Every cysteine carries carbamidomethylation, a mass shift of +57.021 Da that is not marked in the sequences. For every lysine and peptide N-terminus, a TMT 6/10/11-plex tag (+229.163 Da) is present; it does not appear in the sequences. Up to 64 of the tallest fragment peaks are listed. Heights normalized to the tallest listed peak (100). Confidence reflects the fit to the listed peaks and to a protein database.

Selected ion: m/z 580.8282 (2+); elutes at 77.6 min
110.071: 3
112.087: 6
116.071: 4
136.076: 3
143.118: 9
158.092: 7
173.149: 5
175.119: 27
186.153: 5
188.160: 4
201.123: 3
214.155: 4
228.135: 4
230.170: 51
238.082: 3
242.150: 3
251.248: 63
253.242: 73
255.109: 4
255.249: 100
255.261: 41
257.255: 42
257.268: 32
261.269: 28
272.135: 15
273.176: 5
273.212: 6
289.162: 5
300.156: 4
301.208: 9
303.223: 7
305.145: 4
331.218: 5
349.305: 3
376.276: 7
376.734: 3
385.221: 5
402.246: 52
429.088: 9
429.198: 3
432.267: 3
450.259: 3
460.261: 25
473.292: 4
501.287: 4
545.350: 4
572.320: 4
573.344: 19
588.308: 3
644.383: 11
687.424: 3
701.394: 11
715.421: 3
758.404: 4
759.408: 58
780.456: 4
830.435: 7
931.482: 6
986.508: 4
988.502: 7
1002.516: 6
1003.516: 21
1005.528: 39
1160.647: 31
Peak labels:
y1 175.119
y2 289.162
y3 402.246
y5 588.308
y6 701.394
y7 830.435
b1 331.218
b2 460.261
b3 573.344
b4 644.383
b5 759.408
y1-NH3 158.092
y2-NH3 272.135
y3-NH3 385.221
a1 303.223
a2 432.267
a3 545.350
prec 1160.647
internal IAD 300.156
internal EIAD 429.198
R-NH3 immonium 112.087
intact tag 230.170
Candidate sequences:
#1 TEIADLNR [0.99]
PTMs: only the fixed ones; Mass error: +1.6 ppm; Intensity explained: 38%; Species: Cyprinodon variegatus; Measured neutral mass: 1159.642 Da; Order not shown by the fragments: none

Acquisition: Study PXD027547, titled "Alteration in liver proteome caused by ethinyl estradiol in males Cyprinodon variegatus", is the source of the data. This sample is of Cyprinodon variegatus origin. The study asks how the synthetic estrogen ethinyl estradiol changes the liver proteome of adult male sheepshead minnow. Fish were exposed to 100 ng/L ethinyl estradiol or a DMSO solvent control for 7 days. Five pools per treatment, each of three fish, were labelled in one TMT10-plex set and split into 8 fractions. The sample: run type: fraction series; material: liver; sex: male; TMT mix: 5 ethinyl estradiol 100 ng/L pools and 5 solvent control (DMSO) pools; time: 7 days exposure. Digestion: trypsin. Spectra from LTQ Orbitrap Elite.